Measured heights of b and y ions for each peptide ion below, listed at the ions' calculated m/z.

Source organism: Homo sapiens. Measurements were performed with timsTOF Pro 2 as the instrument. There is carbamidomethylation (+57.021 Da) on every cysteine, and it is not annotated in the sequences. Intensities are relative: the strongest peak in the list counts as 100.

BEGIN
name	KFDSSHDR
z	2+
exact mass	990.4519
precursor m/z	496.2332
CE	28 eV
#Product m/z|height %|label
276.171|53|b2
391.198|30|b3
514.237|63|y4
601.269|44|y5
716.296|74|y6
817.348|37|b7
863.364|100|y7
END

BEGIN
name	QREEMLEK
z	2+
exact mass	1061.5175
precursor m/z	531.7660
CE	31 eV
#Product m/z|height %|label
276.155|45|y2
389.239|14|y3
414.210|37|b3
520.280|46|y4
543.252|67|b4
649.323|33|y5
674.293|72|b5
787.377|57|b6
916.419|100|b7
END

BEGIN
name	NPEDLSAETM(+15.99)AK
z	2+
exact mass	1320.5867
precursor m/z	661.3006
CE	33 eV
#Product m/z|height %|label
341.146|52|b3
365.185|45|y3
456.173|76|b4
466.233|58|y4
569.257|42|b5
595.276|100|y5
656.289|27|b6
666.313|93|y6
753.345|76|y7
856.368|23|b8
866.429|58|y8
981.456|49|y9
1104.451|36|b10
1110.498|57|y10
1207.551|30|y11
END

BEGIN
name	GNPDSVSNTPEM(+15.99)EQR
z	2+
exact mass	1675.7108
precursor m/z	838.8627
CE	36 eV
#Product m/z|height %|label
384.151|92|b4
432.220|20|y3
471.183|61|b5
570.252|100|b6
579.255|43|y4
657.284|84|b7
708.298|22|y5
771.327|80|b8
805.351|100|y6
872.374|82|b9
1107.474|43|y9
1293.574|43|y11
END

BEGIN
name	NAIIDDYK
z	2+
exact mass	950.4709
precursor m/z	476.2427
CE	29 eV
#Product m/z|height %|label
299.171|33|b3
310.176|79|y2
425.203|71|y3
540.230|87|y4
642.309|31|b6
653.314|86|y5
766.398|100|y6
837.435|14|y7
END

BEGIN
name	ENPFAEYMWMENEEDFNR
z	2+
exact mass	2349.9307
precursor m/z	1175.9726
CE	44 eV
#Product m/z|height %|label
244.093|12|b2
289.162|100|y2
341.146|43|b3
436.230|11|y3
488.214|41|b4
551.257|38|y4
559.251|50|b5
680.300|41|y5
688.294|10|b6
809.342|33|y6
851.357|50|b7
923.385|49|y7
982.398|23|b8
1052.428|22|y8
1168.477|36|b9
1183.468|11|y9
1369.548|11|y10
1500.588|10|y11
END

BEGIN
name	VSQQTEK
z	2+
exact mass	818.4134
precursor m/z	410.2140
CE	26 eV
#Product m/z|height %|label
315.166|11|b3
377.203|12|y3
443.225|6|b4
505.262|17|y4
633.320|28|y5
720.352|100|y6
END

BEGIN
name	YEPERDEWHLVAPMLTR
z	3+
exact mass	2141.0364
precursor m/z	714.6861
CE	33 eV
#Product m/z|height %|label
309.176|40|y5++
450.770|43|y8++
519.209|43|b4
519.300|52|y9++
520.291|9|y4
612.340|59|y10++
617.344|51|y5
621.762|100|b9++
678.304|53|b10++
688.381|31|y6
727.839|21|b11++
763.357|38|b12++
787.449|56|y7
790.337|20|b6
900.534|44|y8
919.379|31|b7
925.473|44|y15++
933.946|38|b15++
1105.458|29|b8
END

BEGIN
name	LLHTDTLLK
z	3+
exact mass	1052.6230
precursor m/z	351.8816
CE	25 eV
#Product m/z|height %|label
260.197|85|y2
414.235|79|y7++
465.282|69|b4
470.777|95|y8++
474.329|100|y4
580.309|57|b5
681.357|66|b6
END

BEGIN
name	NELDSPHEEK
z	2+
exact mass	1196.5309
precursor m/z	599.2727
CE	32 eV
#Product m/z|height %|label
244.093|84|b2
276.155|57|y2
357.177|13|b3
405.198|26|y3
472.204|37|b4
542.257|29|y4
639.310|68|y5
726.342|100|y6
841.369|53|y7
954.453|41|y8
1051.433|23|b9
END

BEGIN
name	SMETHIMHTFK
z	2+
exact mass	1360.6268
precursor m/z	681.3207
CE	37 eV
#Product m/z|height %|label
219.080|98|b2
294.181|51|y2
348.122|19|b3
395.229|100|y3
449.170|34|b4
532.288|40|y4
586.229|32|b5
663.328|85|y5
699.313|29|b6
776.412|48|y6
830.354|51|b7
913.471|25|y7
967.412|21|b8
1014.519|43|y8
1143.562|45|y9
END

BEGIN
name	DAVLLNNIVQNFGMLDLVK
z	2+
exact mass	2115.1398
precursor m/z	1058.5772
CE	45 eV
#Product m/z|height %|label
286.140|87|b3
399.224|100|b4
474.292|29|y4
512.308|85|b5
740.394|13|b7
775.438|30|y7
853.478|37|b8
922.507|30|y8
952.546|32|b9
1263.677|27|y11
END

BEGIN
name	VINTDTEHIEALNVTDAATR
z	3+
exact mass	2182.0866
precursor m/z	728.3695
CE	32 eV
#Product m/z|height %|label
213.160|39|b2
276.167|10|y2
327.203|41|b3
347.204|42|y3
418.241|26|y4
424.217|34|y8++
428.250|25|b4
533.268|44|y5
543.277|43|b5
576.780|51|b10++
612.299|40|b11++
634.315|100|y6
644.325|20|b6
668.841|43|b12++
705.870|40|y13++
725.862|41|b13++
733.384|61|y7
775.396|21|b14++
820.916|39|y15++
825.920|23|b15++
847.427|19|y8
878.429|43|y16++
910.427|9|b8
928.953|57|y17++
954.471|20|b18++
985.974|81|y18++
1031.548|10|y10
1042.516|25|y19++
1160.591|21|y11
1223.590|11|b11
1336.674|19|b12
END